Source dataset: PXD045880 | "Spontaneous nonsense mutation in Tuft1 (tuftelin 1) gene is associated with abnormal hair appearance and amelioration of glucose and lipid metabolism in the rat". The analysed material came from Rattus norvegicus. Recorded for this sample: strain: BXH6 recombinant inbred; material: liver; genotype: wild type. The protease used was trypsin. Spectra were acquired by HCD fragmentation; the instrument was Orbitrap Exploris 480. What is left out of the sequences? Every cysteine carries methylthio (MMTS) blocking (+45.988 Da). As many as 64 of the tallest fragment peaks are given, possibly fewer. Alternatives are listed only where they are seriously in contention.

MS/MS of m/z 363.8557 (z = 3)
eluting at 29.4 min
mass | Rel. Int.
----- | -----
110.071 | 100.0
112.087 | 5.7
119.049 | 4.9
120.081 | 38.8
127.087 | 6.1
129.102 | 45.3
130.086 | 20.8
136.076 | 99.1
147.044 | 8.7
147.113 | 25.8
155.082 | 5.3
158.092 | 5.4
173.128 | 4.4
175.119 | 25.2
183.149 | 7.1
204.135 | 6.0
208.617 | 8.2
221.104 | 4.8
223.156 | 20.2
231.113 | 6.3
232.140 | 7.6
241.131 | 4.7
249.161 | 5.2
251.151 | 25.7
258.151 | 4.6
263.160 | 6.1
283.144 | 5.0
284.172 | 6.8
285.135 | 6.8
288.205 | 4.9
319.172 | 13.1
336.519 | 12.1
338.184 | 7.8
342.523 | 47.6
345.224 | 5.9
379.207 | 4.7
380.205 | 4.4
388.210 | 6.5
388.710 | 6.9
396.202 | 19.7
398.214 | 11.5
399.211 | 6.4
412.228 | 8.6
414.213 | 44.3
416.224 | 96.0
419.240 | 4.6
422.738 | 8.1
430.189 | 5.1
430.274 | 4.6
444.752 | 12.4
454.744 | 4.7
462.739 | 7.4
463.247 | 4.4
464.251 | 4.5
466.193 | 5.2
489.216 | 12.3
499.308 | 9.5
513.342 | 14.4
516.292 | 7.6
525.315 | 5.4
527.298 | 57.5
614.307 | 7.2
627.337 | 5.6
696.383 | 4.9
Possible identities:
- HIYLM(+15.99)PSGR, 0.99
Mods: oxidation on M5
Chemical formula: C48H76N14O13S
Calculated monoisotopic mass: 1088.5437 Da
Mass error: +1.4 ppm
Explained intensity: 58%
Organism: Rattus norvegicus
Order not shown by the fragments: H1-I2
Annotation: 110.07 = imm(H) | 136.08 = imm(Y) | 416.22 = y4 | 527.30 = b4 | 342.52 = parent-CH4SO+++ | 414.21 = b3 | 251.15 = b2 | 175.12 = y1 | 223.16 = a2 | 396.20 = b3-H2O | 319.17 = y3 | 398.21 = y4-H2O | 208.62 = y4++ | 232.14 = y2 | 112.09 = imm(R-NH3) | 158.09 = y1-NH3